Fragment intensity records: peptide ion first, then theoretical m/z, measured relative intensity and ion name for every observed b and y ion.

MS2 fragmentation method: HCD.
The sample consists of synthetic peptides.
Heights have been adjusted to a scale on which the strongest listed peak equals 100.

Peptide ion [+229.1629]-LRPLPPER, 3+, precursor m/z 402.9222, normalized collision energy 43
[175.12,100] y_1
[249.64,4] y_4^2
[250.18,20] b_2^2
[298.71,15] b_3^2
[304.16,6] y_2
[343.25,40] b_1
[355.25,46] b_4^2
[401.21,43] y_3
[403.78,10] b_5^2
[498.27,56] y_4
[499.36,4] b_2
[596.41,3] b_3
[611.35,5] y_5
[708.40,21] y_6

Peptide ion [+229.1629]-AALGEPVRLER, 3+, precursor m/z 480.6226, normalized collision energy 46
[175.12,70] y_1
[287.18,2] y_4^2
[301.21,47] b_1
[304.16,10] y_2
[336.71,2] y_5^2
[372.24,100] b_2
[385.24,26] y_6^2
[417.25,20] y_3
[478.27,2] y_8^2
[485.33,44] b_3
[512.31,1] b_8^2
[534.81,3] y_9^2
[542.35,60] b_4
[570.33,4] y_10^2
[573.35,2] y_4
[671.39,27] b_5
[768.45,2] b_6
[769.47,4] y_6
[867.51,2] b_7
[955.53,4] y_8

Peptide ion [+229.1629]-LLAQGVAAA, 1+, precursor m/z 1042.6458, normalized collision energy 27
[343.25,21] b_1
[456.34,37] b_2
[516.28,4] y_6
[527.38,44] b_3
[587.31,3] y_7
[655.43,57] b_4
[700.40,3] y_8
[712.46,39] b_5
[811.52,100] b_6
[882.56,80] b_7
[953.60,74] b_8

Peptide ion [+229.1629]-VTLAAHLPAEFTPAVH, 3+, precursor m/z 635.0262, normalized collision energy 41
[156.08,51] y_1
[255.15,12] y_2
[326.18,3] y_3
[329.24,8] b_1
[411.76,17] b_6^2
[423.24,24] y_4
[430.29,10] b_2
[468.30,6] b_7^2
[516.82,1] b_8^2
[524.28,3] y_5
[543.37,20] b_3
[552.34,2] b_9^2
[614.41,61] b_4
[616.86,3] b_10^2
[685.44,100] b_5
[690.40,1] b_11^2
[822.50,12] b_6
[871.43,2] y_8
[935.59,4] b_7
[968.48,2] y_9

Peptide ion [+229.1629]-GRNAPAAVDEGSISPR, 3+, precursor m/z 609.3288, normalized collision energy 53
[175.12,62] y_1
[222.15,58] b_2^2
[272.17,49] y_2
[279.17,43] b_3^2
[287.19,19] b_1
[314.69,14] b_4^2
[359.20,28] y_3
[363.22,36] b_5^2
[398.73,43] b_6^2
[434.25,41] b_7^2
[472.29,9] y_4
[483.79,9] b_8^2
[541.30,100] b_9^2
[557.34,13] b_3
[559.32,7] y_5
[605.82,12] b_10^2
[616.34,32] y_6
[628.37,7] b_4
[634.33,10] b_11^2
[725.43,4] b_5
[745.38,30] y_7
[796.46,13] b_6
[860.41,13] y_8
[867.50,12] b_7
[959.48,4] y_9
[1030.52,3] y_10
[1081.60,6] b_9
[1101.55,3] y_11
[1198.61,1] y_12